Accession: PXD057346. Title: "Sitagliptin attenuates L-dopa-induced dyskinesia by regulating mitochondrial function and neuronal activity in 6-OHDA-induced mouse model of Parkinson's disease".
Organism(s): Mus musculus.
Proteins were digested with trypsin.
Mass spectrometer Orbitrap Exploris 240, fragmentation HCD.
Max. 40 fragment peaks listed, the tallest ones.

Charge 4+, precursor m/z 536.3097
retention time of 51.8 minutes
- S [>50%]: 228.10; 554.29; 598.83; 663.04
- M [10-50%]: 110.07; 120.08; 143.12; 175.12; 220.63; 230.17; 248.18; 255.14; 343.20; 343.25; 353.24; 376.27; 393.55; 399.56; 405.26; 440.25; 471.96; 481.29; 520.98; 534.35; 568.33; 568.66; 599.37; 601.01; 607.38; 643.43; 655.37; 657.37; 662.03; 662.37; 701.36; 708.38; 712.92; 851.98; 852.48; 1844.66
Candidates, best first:
- (tmt)-LIRDK(tmt)EVEFGGPAPR (99%)
PTMs: a TMT 6/10/11-plex tag on the N-terminus and a TMT 6/10/11-plex tag on K5; Calculated mass: 2141.2363 Da; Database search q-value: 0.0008; Protein's organism: Mus musculus; Measured neutral mass: 2141.210 Da; Residues the ladder does not order: I2-D4, K5-E6, V7-E8, A13-P14
Annotation: 120.08 imm. F; 175.12 y1; 220.63 y4^2; 230.17 whole tag; 255.14 y2-NH3; 343.20 y3; 343.25 b1; 405.26 b6^3; 440.25 y4; 481.29 b8^3; 534.35 b5-NH3^2; 554.29 y6; 568.33 b11^3; 607.38 b6^2; 701.36 y7; 708.38 y11^2; 712.92 b8-NH3^2; 851.98 b11^2; 852.48 b11^2+i